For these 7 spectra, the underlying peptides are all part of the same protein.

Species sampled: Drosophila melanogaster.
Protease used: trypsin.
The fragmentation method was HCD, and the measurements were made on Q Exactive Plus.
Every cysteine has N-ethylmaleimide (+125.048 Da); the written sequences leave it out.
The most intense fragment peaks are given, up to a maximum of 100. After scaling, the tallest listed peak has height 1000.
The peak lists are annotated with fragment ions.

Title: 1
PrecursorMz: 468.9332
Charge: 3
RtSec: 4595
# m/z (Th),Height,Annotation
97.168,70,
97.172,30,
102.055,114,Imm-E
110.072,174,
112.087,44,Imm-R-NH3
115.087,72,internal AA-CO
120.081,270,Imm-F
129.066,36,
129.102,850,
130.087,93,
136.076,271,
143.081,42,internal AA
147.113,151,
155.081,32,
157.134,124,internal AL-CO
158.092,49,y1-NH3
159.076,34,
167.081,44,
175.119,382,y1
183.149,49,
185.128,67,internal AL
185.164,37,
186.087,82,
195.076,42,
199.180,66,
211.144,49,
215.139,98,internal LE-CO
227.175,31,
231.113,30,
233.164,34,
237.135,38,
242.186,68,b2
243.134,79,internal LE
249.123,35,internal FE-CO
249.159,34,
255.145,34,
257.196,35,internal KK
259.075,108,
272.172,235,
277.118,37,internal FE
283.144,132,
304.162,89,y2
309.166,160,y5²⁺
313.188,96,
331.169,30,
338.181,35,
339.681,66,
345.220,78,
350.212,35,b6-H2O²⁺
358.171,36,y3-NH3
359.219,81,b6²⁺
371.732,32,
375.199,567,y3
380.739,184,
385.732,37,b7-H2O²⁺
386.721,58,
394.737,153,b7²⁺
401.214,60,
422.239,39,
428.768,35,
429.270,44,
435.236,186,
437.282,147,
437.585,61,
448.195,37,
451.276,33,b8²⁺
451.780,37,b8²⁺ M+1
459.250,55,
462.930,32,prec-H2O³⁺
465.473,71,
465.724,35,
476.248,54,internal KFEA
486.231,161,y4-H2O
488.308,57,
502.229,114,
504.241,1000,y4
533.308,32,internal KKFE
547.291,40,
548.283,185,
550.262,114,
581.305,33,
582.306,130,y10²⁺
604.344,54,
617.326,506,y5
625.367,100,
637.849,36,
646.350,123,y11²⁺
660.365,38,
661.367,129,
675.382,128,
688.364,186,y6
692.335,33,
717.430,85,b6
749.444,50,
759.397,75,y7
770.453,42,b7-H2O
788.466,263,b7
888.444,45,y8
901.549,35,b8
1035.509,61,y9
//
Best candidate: LKKFEAALEAER
Match confidence: 99%
Other contenders: nothing close

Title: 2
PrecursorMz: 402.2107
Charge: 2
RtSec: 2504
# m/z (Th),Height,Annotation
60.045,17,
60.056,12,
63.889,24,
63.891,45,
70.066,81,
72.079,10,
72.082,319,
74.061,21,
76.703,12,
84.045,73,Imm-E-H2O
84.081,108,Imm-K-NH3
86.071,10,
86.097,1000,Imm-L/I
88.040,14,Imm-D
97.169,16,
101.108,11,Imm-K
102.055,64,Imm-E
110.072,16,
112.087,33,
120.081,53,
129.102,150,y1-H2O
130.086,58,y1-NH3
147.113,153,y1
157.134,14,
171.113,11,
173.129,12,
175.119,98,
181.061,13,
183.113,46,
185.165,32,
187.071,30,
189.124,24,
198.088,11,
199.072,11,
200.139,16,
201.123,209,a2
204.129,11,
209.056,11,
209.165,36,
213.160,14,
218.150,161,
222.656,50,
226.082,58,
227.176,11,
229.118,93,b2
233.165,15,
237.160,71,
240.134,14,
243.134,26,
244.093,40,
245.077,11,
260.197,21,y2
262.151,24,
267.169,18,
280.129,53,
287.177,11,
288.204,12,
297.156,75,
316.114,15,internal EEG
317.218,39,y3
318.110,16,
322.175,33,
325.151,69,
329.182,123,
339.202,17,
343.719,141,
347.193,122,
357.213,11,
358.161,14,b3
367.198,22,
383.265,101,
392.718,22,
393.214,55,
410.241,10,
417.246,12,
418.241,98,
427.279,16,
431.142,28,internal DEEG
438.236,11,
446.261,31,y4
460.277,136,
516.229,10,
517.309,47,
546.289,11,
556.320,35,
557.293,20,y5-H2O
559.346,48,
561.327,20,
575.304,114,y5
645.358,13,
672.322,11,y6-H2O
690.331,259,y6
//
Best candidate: LDEEGIK
Match confidence: 99%
Other contenders: nothing close

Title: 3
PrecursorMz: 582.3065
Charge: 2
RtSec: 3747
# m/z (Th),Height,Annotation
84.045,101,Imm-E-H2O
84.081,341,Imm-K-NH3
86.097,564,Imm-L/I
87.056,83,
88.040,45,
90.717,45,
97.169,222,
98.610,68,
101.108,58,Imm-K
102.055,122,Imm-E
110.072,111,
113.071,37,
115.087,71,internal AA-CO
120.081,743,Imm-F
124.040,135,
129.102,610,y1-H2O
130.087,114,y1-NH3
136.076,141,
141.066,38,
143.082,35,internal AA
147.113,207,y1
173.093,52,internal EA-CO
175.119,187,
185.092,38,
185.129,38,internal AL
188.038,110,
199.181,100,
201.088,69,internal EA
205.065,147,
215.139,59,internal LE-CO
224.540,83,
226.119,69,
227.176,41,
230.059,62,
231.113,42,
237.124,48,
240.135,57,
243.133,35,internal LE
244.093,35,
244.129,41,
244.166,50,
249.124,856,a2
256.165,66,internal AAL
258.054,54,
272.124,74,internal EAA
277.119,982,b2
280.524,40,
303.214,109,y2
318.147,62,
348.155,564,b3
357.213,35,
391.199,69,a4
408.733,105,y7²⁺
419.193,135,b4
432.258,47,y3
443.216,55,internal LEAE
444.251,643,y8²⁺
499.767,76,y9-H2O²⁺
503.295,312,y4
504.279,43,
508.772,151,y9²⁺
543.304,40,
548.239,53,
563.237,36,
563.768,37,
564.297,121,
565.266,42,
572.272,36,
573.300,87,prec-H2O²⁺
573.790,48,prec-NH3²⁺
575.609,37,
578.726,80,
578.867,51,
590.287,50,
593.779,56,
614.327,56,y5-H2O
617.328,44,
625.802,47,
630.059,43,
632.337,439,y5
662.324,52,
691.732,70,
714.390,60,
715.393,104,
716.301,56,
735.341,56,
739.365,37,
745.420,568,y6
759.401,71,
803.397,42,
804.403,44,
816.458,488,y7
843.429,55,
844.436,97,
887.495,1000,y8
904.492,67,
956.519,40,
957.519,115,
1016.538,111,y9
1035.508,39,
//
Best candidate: FEAALEAERK
Match confidence: 99%
Other contenders: nothing close

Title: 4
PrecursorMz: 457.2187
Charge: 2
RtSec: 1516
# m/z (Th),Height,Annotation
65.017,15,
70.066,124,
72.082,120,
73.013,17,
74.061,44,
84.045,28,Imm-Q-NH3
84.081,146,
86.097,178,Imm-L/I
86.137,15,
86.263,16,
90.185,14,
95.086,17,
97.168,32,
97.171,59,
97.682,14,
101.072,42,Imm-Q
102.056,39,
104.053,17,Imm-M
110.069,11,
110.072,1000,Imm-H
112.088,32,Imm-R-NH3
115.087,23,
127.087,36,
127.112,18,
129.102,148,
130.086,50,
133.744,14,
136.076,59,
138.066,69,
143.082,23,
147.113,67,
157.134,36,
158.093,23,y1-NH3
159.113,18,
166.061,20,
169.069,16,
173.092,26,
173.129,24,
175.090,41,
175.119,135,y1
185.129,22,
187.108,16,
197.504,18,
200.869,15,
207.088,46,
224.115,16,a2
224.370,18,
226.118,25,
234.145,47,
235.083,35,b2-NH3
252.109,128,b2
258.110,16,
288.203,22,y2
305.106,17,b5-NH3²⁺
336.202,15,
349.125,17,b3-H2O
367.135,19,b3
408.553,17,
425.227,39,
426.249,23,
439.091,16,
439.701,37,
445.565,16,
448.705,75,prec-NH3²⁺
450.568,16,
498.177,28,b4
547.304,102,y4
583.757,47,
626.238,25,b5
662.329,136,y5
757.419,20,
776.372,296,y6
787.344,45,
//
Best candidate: HNDMQIR
Match confidence: 99%
Other contenders: nothing close

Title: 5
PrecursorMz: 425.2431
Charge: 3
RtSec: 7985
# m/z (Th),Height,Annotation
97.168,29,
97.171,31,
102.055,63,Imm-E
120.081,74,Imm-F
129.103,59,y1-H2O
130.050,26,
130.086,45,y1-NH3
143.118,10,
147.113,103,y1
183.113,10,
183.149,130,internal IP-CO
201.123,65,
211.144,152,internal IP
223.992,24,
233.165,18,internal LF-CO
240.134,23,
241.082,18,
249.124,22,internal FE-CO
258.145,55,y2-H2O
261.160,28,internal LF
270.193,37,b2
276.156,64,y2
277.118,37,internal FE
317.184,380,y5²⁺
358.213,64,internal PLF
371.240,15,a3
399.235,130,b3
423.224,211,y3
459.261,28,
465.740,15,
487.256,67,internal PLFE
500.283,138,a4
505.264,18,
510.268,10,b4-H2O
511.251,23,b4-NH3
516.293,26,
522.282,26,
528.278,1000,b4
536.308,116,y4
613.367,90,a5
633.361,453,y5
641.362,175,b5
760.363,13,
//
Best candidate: RLEEIPLFEK
Match confidence: 99%
Other contenders: nothing close

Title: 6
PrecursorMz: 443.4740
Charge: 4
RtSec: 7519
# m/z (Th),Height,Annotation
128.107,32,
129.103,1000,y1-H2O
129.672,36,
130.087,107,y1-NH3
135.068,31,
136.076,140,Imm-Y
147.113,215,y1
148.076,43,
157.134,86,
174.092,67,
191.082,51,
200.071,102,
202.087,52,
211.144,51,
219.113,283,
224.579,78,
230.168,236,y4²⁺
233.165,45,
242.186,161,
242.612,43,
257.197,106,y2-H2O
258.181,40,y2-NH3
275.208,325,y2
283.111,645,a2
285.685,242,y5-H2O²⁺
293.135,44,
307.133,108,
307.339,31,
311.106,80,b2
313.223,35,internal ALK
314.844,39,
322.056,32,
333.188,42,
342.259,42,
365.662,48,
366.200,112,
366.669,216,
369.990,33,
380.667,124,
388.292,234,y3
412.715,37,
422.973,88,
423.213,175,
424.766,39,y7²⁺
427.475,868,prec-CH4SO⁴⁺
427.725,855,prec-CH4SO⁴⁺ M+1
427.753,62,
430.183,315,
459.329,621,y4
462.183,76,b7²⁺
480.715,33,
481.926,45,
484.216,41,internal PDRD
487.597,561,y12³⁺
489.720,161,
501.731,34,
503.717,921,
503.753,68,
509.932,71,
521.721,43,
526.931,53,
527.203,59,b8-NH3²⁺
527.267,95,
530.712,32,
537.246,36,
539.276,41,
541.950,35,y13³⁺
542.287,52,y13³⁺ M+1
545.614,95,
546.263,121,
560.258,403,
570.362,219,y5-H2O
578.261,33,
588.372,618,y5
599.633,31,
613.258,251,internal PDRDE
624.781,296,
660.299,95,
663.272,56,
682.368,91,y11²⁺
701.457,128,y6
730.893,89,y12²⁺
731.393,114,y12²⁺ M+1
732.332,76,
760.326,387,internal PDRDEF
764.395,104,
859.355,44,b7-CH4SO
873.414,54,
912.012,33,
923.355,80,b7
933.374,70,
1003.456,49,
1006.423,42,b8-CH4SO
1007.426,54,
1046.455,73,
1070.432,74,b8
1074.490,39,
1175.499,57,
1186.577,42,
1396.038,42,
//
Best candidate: M[Oxidation]YPDRDEFLEALKK
Match confidence: 99%
Other contenders: nothing close

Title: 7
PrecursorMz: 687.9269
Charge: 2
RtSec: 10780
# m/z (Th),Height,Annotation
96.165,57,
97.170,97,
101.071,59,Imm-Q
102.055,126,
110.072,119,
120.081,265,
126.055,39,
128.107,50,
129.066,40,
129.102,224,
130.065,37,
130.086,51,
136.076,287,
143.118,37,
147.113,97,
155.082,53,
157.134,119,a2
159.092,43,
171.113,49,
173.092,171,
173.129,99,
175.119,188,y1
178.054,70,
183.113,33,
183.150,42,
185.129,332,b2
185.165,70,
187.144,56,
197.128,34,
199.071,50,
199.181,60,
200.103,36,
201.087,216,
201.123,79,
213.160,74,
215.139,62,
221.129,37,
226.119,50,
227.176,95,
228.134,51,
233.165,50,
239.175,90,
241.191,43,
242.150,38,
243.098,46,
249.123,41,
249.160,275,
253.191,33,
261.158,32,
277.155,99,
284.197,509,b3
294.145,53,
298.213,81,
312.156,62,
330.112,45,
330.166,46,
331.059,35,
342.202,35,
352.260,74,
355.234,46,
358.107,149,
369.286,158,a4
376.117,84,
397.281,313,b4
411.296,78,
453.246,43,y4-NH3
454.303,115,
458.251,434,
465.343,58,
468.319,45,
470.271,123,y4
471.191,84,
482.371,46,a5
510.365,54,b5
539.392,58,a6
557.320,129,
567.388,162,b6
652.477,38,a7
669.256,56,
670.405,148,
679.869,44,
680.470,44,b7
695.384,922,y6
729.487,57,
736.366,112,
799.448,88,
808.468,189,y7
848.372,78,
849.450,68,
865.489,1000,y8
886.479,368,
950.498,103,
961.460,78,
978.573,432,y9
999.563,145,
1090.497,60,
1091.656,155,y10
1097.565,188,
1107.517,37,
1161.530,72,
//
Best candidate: LAVLLGLPQPPTR
Match confidence: 99%
Other contenders: nothing close

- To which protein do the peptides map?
  Eukaryotic translation initiation factor 3 subunit A (eIF3a, Q9VN25).

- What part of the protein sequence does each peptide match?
  LAVLLGLPQPPTR (359-371), HNDMQIR (480-486), LDEEGIK (659-665), RLEEIPLFEK (706-715), MYPDRDEFLEALKK (756-769), LKKFEAALEAER (779-790), FEAALEAERK (782-791).

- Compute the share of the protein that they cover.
  The peptides include 64 of the 1140 residues of the protein (6%).